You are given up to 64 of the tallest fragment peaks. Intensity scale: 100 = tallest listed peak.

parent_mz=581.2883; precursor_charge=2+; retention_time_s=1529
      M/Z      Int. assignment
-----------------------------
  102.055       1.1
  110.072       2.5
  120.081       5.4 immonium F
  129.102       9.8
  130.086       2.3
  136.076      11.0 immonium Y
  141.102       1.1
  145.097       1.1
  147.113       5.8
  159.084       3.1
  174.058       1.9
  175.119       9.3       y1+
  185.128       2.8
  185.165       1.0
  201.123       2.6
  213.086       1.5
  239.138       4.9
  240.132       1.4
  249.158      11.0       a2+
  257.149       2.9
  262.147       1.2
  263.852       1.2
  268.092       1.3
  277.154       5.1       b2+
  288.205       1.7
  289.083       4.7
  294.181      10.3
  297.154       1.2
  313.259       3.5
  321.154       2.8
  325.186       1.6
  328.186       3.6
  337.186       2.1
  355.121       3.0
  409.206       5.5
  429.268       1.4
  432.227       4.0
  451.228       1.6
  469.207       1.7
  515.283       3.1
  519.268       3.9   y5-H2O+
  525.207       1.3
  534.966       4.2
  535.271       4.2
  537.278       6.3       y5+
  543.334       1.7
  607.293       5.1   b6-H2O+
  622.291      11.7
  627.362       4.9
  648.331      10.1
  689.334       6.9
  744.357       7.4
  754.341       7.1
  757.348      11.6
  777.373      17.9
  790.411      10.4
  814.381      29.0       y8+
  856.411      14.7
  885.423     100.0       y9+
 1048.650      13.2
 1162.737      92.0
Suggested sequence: YLAGGYASGFR
Certainty: 0.99
Mods: none
Monoisotopic mass: 1160.5615 Da
Precursor mass error: +0.5 ppm
Matched intensity: 37%
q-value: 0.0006

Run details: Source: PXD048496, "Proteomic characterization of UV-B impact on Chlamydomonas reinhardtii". Sample origin: Chlamydomonas reinhardtii. The sample: material: cells, membrane-enriched pellet; treatment: control (UV-B blocked); time: 16 h; medium: High Salt Medium. The protease here was trypsin. The mass spectrometer used for acquisition was Q Exactive HF.